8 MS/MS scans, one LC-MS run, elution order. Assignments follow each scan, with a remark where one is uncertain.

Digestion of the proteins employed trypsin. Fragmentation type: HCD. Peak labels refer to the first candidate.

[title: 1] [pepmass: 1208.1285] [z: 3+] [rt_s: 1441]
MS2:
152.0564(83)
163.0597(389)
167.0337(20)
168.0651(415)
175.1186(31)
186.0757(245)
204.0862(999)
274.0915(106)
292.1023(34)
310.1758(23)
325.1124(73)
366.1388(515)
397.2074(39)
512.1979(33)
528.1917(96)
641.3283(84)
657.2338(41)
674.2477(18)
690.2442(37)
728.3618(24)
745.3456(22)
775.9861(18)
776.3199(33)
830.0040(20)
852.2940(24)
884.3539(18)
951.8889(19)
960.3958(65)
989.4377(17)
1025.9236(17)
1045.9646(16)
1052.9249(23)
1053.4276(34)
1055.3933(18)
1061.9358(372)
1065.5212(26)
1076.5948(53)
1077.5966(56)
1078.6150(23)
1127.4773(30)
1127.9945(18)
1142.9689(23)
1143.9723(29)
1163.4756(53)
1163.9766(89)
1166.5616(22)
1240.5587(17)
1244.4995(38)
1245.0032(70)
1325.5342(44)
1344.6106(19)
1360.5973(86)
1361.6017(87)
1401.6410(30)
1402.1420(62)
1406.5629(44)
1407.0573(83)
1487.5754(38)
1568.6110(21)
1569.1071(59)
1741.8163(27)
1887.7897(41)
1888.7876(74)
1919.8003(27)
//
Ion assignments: HexNAc-2H2O oxonium 168.0651 | HexNAc-H2O oxonium 186.0757 | HexNAc oxonium 204.0862 | y2 310.1758 | HexHexNAc oxonium 366.1388 | y3 397.2074 | Hex2HexNAc oxonium 528.1917 | y5 641.3283 | y6 728.3618 | Y2^3 775.9861 | Y2^3 13C 776.3199 | Y3^3 830.0040 | Y0^2 960.3958 | y8 989.4377 | Y1^2 1061.9358 | Y2^2 1163.4756 | Y2^2 13C 1163.9766 | Y3^2 1244.4995 | Y3^2 13C 1245.0032 | Y4^2 1325.5342 | Y5^2 1406.5629 | Y5^2 13C 1407.0573 | Y0 1919.8003
Candidate: NPC(cam)TSEQNC(cam)TSPFSYK, glycosylated (about 1703 Da of glycan, composition uncertain) (very likely)
Precursor neutral mass: 3621.364 Da

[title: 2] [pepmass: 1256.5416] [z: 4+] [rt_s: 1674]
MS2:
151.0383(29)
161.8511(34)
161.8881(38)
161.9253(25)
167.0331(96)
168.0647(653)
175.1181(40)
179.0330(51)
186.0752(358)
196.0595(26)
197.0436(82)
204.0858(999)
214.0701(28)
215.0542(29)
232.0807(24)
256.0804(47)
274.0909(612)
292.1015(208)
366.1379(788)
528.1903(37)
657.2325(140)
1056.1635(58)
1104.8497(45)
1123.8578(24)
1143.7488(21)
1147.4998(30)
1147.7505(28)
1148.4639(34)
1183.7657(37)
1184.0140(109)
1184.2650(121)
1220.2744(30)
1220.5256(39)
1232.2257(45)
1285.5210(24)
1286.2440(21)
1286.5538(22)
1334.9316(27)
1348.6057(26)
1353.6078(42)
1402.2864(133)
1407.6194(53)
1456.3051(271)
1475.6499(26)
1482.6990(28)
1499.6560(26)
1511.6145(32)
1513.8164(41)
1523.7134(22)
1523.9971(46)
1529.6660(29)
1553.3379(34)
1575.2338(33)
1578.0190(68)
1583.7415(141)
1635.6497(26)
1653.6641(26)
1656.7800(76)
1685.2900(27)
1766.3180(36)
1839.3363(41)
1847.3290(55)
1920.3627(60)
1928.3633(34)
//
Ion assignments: none made
Candidate: unknown
Precursor neutral mass: 5022.137 Da

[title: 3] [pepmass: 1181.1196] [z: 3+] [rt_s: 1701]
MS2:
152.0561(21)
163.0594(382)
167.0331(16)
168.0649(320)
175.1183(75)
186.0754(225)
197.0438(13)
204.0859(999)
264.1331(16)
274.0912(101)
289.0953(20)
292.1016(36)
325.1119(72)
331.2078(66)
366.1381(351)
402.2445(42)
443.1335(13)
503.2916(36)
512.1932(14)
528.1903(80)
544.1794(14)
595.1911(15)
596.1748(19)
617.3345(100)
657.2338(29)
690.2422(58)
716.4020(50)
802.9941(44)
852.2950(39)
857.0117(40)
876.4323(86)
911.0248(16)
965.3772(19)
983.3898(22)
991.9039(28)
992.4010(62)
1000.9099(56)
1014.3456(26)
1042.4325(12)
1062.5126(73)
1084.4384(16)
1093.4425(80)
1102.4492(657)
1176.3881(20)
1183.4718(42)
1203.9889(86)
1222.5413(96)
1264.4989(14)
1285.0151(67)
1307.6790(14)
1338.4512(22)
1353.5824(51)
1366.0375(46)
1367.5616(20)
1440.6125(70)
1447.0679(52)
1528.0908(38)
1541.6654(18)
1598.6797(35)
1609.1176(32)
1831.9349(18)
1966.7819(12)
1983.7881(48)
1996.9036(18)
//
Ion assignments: HexNAc-2H2O oxonium 168.0649 | y1 175.1183 | HexNAc-H2O oxonium 186.0754 | HexNAc oxonium 204.0859 | b2 289.0953 | y3 331.2078 | HexHexNAc oxonium 366.1381 | y4 402.2445 | b4-NH3 443.1335 | y5 503.2916 | Hex2HexNAc oxonium 528.1903 | b5-NH3 544.1794 | y6 617.3345 | y7 716.4020 | Y2^3 802.9941 | Y3^3 857.0117 | y8 876.4323 | Y4^3 911.0248 | Y0^2 1000.9099 | y9 1062.5126 | Y1^2 1102.4492 | Y2^2 1203.9889 | y10 1222.5413 | Y3^2 1285.0151 | y11 1353.5824 | Y4^2 1366.0375 | y12 1440.6125 | Y5^2 1447.0679 | y13 1541.6654 | y14 1598.6797
Candidate: QC(cam)NGTSMC(cam)WC(cam)VNTAGVR carrying about 1541 Da of N-glycan of unsettled composition (very likely)
Precursor neutral mass: 3540.337 Da

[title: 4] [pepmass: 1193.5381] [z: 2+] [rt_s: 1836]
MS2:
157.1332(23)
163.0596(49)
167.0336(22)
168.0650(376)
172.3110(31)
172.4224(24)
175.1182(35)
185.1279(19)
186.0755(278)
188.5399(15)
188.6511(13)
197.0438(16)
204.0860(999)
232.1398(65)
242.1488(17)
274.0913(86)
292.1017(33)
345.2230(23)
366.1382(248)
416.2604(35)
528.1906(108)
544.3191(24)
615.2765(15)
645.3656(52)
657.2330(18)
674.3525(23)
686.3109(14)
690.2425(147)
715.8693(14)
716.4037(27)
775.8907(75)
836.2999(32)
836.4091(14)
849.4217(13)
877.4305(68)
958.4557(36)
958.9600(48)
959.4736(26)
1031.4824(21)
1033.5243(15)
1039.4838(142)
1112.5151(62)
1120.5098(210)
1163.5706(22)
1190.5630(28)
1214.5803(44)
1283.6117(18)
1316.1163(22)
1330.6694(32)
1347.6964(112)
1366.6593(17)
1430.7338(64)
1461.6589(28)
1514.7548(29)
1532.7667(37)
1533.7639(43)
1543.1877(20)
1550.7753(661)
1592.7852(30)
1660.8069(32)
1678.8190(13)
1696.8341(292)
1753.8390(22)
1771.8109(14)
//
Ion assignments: a2 157.1332 | HexNAc-2H2O oxonium 168.0650 | y1 175.1182 | b2 185.1279 | HexNAc-H2O oxonium 186.0755 | HexNAc oxonium 204.0860 | y2 232.1398 | b3 242.1488 | y3 345.2230 | HexHexNAc oxonium 366.1382 | y4 416.2604 | Hex2HexNAc oxonium 528.1906 | y5 544.3191 | b6-NH3 615.2765 | y6 645.3656 | Y0^2 674.3525 | b7-NH3 686.3109 | y7 716.4037 | Y1^2 775.8907 | Y2^2 877.4305 | Y3^2 958.4557 | Y3^2 13C 958.9600 | Y4^2 1039.4838 | Y5^2 1120.5098 | y11 1163.5706 | Y0 1347.6964 | Y1 1550.7753 | Y1+Fuc 1696.8341 | Y2 1753.8390
Candidate: ALGFENATQALGR plus an N-glycan near 1038 Da; its composition is open (very likely)
Precursor neutral mass: 2385.062 Da

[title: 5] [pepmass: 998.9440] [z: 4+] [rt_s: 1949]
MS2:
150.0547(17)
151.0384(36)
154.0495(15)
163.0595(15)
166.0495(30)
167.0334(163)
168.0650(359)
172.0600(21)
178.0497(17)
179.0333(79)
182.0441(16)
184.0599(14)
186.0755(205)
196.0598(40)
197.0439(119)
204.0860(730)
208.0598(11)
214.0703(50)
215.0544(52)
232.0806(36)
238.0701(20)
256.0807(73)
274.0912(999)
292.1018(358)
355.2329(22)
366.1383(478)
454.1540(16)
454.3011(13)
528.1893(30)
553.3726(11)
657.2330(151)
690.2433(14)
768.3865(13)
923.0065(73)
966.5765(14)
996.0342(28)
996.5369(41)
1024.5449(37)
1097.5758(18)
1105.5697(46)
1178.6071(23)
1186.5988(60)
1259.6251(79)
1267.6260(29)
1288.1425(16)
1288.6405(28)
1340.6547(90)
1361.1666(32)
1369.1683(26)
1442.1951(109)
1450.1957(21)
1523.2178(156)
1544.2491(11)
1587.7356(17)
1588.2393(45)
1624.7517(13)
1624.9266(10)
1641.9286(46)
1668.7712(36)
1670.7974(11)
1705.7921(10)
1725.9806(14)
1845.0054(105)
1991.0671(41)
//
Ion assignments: HexNAc-2H2O oxonium 168.0650 | HexNAc-H2O oxonium 186.0755 | HexNAc oxonium 204.0860 | NeuAc-H2O oxonium 274.0912 | NeuAc oxonium 292.1018 | b3 355.2329 | HexHexNAc oxonium 366.1383 | b4 454.3011 | Hex2HexNAc oxonium 528.1893 | b5 553.3726 | HexHexNAcNeuAc oxonium 657.2330 | Y1^2 923.0065 | b8 966.5765 | Y1+Fuc^2 996.0342 | Y1+Fuc^2 13C 996.5369 | Y2^2 1024.5449 | Y2+Fuc^2 1097.5758 | Y3^2 1105.5697 | Y4^2 1186.5988 | Y5^2 1267.6260 | Y0 1641.9286 | Y1 1845.0054 | Y1+Fuc 1991.0671
Candidate: LLQVVYLHSNN(HexNAc4Hex5Fuc1NeuAc2)ITK (very likely)
Chemical formula: C165H270N26O86 | Matched intensity: 71% | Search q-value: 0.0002 | Precursor neutral mass: 3991.747 Da | Order not shown by the fragments: L1-Q3, Y6-H8, S9-K14

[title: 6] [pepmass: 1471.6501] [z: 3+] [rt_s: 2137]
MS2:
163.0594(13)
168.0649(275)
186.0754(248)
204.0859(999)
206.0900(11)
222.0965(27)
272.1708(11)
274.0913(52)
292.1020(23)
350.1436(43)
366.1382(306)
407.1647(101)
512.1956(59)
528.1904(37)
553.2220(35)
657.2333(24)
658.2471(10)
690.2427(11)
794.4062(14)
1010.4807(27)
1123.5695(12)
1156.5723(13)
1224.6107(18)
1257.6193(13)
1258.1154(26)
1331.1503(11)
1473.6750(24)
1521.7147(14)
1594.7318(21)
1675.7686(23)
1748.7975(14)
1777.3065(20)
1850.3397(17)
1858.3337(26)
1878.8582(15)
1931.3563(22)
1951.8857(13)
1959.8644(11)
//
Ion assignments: none made
Candidate: no confident match
Precursor neutral mass: 4411.928 Da

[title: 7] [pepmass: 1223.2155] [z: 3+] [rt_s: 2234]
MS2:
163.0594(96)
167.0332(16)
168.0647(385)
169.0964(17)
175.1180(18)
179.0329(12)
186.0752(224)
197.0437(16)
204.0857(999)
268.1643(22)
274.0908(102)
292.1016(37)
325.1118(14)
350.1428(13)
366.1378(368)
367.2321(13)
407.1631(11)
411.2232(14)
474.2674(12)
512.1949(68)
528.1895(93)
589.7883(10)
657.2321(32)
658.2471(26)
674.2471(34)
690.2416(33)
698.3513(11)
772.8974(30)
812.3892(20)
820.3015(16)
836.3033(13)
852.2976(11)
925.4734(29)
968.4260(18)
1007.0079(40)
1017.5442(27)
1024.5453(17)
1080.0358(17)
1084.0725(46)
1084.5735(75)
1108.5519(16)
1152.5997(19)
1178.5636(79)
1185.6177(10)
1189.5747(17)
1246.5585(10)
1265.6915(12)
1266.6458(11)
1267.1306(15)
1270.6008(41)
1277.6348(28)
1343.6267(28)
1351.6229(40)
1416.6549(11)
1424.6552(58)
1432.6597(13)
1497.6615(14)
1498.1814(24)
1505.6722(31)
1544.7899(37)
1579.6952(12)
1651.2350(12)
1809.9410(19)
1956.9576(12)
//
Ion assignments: HexNAc-2H2O oxonium 168.0647 | HexNAc-H2O oxonium 186.0752 | HexNAc oxonium 204.0857 | HexHexNAc oxonium 366.1378 | y3 411.2232 | HexHexNAcFuc oxonium 512.1949 | Hex2HexNAc oxonium 528.1895 | y5 698.3513 | y6 812.3892 | y7 925.4734 | Y1^2 1007.0079 | y8 1024.5453 | Y1+Fuc^2 1080.0358 | Y2^2 1108.5519 | y9 1152.5997 | Y3^2 1189.5747 | y10 1265.6915 | Y4^2 1270.6008 | Y5^2 1351.6229 | b13-H2O 1544.7899 | Y0 1809.9410
Candidate: LNDTTLQVLNTWYTK carrying about 1858 Da of N-glycan of unsettled composition (very likely)
Precursor neutral mass: 3666.625 Da

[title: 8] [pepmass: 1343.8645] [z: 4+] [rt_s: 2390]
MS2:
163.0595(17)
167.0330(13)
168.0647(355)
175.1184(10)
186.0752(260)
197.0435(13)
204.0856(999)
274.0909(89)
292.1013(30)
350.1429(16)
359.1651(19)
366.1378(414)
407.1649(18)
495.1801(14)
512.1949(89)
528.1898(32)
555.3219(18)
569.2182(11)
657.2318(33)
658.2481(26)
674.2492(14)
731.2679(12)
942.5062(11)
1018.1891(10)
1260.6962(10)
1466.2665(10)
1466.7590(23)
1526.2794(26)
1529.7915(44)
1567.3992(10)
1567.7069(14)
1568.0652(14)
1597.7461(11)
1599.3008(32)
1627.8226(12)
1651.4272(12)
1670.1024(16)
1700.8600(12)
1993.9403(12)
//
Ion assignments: none made
Candidate: no reliable match
Precursor neutral mass: 5371.429 Da